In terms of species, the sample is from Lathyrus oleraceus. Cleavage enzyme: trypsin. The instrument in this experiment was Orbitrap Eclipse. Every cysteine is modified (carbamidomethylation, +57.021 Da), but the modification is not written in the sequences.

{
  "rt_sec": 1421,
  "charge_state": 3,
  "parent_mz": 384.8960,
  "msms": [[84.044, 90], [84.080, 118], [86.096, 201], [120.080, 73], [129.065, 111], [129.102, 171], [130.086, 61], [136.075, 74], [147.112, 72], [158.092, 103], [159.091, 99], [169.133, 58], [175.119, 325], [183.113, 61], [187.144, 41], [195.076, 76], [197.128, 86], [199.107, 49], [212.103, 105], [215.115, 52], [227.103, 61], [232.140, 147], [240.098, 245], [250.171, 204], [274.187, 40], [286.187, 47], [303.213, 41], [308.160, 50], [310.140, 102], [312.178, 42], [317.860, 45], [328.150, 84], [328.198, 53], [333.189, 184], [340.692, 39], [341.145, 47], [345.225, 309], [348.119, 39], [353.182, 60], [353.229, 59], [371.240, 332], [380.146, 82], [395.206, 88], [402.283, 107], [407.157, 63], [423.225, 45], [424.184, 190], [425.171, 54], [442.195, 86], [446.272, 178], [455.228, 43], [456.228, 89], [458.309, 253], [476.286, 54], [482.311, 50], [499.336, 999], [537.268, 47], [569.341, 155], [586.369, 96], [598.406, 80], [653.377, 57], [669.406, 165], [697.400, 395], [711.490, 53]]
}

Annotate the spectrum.
y1+ at 147.112; y2+ at 303.213; y3+ at 402.283; y4+ at 499.336; y4++ at 250.171; y5+ at 598.406; y6+ at 711.490; b2+ at 212.103; b3+ at 341.145; b4+ at 442.195; y1-H2O+ at 129.102; y1-NH3+ at 130.086; y2-NH3+ at 286.187; y4-NH3+ at 482.311; b2-NH3+ at 195.076; b4-H2O+ at 424.184; b4-NH3+ at 425.171; b5-H2O+ at 537.268; int(PET-H2O) at 310.140; int(PET) at 328.150; int(PVR) at 353.229; Imm-E-H2O at 84.044; Imm-K-NH3 at 84.080; Imm-L/I at 86.096

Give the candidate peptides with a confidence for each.
NPETIVPVRK
Estimated confidence: confident
Also possible: none close